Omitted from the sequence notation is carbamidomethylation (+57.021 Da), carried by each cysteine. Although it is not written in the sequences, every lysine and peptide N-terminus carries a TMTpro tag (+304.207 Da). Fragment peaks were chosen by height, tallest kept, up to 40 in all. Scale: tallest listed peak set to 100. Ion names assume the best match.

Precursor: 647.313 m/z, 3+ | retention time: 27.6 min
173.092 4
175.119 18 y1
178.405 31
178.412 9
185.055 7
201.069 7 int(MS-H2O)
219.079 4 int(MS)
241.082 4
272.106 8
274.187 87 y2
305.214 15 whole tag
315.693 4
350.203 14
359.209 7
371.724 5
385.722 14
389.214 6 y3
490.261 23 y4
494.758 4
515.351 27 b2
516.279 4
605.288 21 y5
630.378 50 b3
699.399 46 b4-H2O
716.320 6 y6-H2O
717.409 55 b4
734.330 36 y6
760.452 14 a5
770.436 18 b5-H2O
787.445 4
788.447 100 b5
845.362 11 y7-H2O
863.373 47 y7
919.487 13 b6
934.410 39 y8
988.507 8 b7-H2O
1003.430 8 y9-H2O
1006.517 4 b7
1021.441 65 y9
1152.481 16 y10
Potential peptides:
#1 PLDSAMSAEEDTDVR (99%)
Modified residues: only the fixed ones | Bond coverage: 13 of 14 | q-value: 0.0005 | Source protein: M-phase phosphoprotein 8 (MPHOSPH8, Q99549) | Position in protein: 313-327 | Taxon: Homo sapiens | Neutral mass: 1938.917 Da | Stretches of unproven order: P1-L2

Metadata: The biological source of the sample is Homo sapiens. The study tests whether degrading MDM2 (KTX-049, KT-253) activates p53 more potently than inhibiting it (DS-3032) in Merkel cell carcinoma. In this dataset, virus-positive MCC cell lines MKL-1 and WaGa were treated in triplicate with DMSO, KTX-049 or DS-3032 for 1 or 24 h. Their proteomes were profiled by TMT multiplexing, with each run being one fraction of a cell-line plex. Digest: trypsin. Acquisition: HCD on Orbitrap Fusion Lumos.